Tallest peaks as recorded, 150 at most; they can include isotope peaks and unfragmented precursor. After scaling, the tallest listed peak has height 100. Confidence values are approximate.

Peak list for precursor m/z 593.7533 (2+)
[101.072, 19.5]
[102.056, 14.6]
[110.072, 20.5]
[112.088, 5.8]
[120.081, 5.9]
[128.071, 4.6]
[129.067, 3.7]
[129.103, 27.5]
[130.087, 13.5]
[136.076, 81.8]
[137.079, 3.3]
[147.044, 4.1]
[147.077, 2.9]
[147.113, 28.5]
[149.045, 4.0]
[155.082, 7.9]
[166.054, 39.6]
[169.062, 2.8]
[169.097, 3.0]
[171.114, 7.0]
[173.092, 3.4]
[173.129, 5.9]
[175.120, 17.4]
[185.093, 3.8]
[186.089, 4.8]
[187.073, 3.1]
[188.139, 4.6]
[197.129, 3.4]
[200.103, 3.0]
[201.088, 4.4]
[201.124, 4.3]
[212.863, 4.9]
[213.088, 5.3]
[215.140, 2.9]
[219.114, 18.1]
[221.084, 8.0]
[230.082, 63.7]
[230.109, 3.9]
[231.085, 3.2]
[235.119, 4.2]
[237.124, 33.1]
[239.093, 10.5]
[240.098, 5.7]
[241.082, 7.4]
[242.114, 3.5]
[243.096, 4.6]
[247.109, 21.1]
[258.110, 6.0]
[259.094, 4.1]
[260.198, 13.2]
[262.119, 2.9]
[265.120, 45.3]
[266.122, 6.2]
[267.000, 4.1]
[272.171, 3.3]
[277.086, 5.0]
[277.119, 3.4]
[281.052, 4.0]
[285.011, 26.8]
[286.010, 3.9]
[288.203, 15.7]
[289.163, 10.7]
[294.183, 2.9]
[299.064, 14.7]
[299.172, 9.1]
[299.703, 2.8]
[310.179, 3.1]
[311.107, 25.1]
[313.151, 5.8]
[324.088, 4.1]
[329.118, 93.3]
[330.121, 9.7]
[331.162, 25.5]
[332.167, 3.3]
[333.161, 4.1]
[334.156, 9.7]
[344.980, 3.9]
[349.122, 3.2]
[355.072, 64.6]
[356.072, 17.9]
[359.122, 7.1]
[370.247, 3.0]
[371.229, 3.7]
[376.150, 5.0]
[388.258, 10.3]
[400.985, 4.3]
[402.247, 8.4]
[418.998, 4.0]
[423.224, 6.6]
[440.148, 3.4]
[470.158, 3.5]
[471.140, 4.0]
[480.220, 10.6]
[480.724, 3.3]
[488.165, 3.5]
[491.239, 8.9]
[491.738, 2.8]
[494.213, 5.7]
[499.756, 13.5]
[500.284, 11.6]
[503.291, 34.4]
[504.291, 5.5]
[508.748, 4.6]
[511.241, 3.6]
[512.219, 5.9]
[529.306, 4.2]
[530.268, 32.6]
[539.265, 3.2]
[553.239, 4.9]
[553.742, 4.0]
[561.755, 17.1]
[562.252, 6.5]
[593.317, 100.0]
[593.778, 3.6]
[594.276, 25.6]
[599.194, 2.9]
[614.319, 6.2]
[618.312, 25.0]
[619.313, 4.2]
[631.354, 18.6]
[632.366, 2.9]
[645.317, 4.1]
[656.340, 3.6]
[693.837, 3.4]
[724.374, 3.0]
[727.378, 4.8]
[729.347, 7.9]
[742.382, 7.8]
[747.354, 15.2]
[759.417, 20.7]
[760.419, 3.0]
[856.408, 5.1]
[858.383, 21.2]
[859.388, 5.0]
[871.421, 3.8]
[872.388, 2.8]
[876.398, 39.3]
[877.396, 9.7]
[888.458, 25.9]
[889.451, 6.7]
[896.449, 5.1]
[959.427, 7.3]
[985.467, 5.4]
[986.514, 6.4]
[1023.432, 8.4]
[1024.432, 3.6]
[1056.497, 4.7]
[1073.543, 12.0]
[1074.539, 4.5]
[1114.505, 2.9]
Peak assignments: imm(Y) at 136.076; y7 at 876.398; y1 at 147.113; y1-H2O at 129.103; b2 at 311.107; y5 at 618.312; y7-H2O at 858.383; b2-CH4SO at 247.109; imm(Q) at 101.072; precursor-CH4SO(2+) at 561.755; y6 at 747.354; imm(E) at 102.056; y1-NH3 at 130.087; y2 at 260.198; y8-CH4SO(2+) at 480.220; y3 at 388.258; y7 13C at 877.396; y8 at 1023.432; y6-H2O at 729.347; int(N[+0.9840]DQ) at 359.122; precursor-CH4SO(2+) 13C at 562.252; y8(2+) at 512.219; b3-CH4SO at 376.150; y7-H2O 13C at 859.388; y5 13C at 619.313; y3-NH3 at 371.229; y8 13C at 1024.432; int(EN[+0.9840]DQ) at 488.165; b3 at 440.148; imm(Y) 13C at 137.079; y8-CH4SO(2+) 13C at 480.724; y3-H2O at 370.247
Hits:
  YM[+15.9949]EEN[+0.9840]DQLK | 0.98
Modified residues: oxidation on M2 and deamidation on N5
Precursor error: +5.1 ppm
Matched intensity: 27%
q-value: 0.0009
Source protein: B-cell receptor-associated protein 31 (BCAP31, P51572)
Taxon: Homo sapiens
Neutral mass: 1185.492 Da
Stretches of unproven order: N5-D6

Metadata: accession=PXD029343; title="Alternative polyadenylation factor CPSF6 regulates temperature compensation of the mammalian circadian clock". This sample is of Homo sapiens origin. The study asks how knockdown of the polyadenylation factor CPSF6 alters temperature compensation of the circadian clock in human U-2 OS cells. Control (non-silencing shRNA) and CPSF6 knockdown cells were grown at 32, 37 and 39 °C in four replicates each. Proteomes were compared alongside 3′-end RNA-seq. The sample: strain: U-2 OS; material: cells. Proteins were proteolysed with trypsin. Spectra from Q Exactive HF, fragmentation method HCD.